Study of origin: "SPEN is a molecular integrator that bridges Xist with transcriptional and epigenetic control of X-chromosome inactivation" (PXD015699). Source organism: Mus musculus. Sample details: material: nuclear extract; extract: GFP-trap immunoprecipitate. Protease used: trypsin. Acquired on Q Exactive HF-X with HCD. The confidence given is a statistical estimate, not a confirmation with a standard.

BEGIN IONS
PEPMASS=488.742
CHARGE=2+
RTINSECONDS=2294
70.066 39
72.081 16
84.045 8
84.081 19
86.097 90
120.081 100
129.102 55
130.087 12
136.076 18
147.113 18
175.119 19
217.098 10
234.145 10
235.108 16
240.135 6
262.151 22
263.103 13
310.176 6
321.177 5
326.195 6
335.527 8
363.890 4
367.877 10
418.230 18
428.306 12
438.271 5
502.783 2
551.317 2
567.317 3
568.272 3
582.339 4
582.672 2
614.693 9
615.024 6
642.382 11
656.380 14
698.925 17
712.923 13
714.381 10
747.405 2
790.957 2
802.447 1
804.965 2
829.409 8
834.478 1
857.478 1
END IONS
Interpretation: FDFEKYK, probability 0.99
PTMs: none
Formula: C48H65N9O13
Explained intensity: 44%
Bonds covered: 6 of 6
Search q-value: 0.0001
Precursor neutral mass: 975.469 Da
Peak identities: 84.045 Imm-E-H2O | 84.081 Imm-K-NH3 | 120.081 Imm-F | 129.102 y1-H2O | 130.087 y1-NH3 | 136.076 Imm-Y | 147.113 y1 | 235.108 a2 | 263.103 b2 | 310.176 y2 | 438.271 y3 | 567.317 y4 | 714.381 y5 | 829.409 y6